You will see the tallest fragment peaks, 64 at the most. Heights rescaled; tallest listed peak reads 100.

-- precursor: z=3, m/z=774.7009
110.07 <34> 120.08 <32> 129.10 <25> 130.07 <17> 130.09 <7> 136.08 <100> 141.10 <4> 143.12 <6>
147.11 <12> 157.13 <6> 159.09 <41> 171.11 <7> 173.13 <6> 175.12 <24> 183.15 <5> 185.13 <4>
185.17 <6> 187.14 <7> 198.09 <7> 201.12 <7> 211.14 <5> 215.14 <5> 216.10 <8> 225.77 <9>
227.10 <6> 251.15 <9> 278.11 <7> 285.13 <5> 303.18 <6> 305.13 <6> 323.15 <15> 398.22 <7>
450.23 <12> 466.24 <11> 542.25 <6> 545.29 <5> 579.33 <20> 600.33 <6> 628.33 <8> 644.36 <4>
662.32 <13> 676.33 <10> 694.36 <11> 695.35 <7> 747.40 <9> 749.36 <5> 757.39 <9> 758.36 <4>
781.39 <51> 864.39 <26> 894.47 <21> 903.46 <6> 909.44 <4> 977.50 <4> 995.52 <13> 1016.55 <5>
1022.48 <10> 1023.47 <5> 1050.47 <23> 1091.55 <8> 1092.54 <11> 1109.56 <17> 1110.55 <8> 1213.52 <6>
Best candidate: NAHPELSDWYNTLSDLYQR
P(correct): 99%
Explained intensity: 65%; Bond coverage: 14 of 18; Measured neutral mass: 2321.081 Da
Fragment assignments:
Imm-H	110.07
Imm-Y	136.08
Imm-W	159.09
int(LS-CO)	173.13
y1	175.12
int(TL-CO)	187.14
int(NT-H2O)	198.09
int(LS)	201.12
int(TL)	215.14
int(NT)	216.10
int(PE)	227.10
int(YN)	278.11
y2	303.18
b3-H2O	305.13
b3	323.15
y3	466.24
int(PELSD)	542.25
y4	579.33
b6	662.32
y5	694.36
b7	749.36
y6	781.39
b8	864.39
y7	894.47
y8-H2O	977.50
y8	995.52
b9	1050.47
y9-H2O	1091.55
y9-NH3	1092.54
y9	1109.56
b10	1213.52

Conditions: The sample was digested using trypsin. Fragmentation by HCD.